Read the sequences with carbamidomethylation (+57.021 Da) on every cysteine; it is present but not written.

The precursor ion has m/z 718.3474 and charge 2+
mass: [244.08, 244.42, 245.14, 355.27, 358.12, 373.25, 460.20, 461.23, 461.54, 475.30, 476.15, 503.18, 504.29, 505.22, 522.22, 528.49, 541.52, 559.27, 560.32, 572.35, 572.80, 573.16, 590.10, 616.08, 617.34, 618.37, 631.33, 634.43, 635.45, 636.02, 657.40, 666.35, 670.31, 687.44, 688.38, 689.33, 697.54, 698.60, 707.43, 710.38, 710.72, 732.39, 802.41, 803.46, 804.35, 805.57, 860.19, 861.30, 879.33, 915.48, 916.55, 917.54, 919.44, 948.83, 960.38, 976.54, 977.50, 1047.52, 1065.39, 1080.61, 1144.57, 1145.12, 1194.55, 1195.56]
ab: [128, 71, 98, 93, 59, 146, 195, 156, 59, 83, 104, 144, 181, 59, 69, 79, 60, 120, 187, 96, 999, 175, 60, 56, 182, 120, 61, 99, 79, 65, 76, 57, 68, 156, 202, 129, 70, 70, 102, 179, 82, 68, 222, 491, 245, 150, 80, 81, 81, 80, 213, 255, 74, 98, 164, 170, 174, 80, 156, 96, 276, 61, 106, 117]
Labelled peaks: {"244.08": "y2", "355.27": "y3-H2O", "358.12": "b3", "373.25": "y3", "460.20": "y4", "503.18": "b4-H2O", "559.27": "y5", "634.43": "b5", "670.31": "y7-NH3", "687.44": "y7", "802.41": "y8", "915.48": "y9", "976.54": "b9"}
Candidate peptides:
1. ELDYLDGAVSEPK, probability 99%
Modified residues: none | Calculated mass: 1434.6878 Da | Backbone bonds with an ion: 8 of 12 | Species: Prymnesium parvum | Measured neutral mass: 1434.680 Da

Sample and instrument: The sample derives from Prymnesium parvum. Sample details: strain: 12B1; material: lyophilized cell pellet; extract: tryptic peptides (urea/SDS lysate). Digestion was done with trypsin. Mass spectrometer: Orbitrap Fusion. Fragmentation method: CID. Fragment tolerance: 0.5 m/z.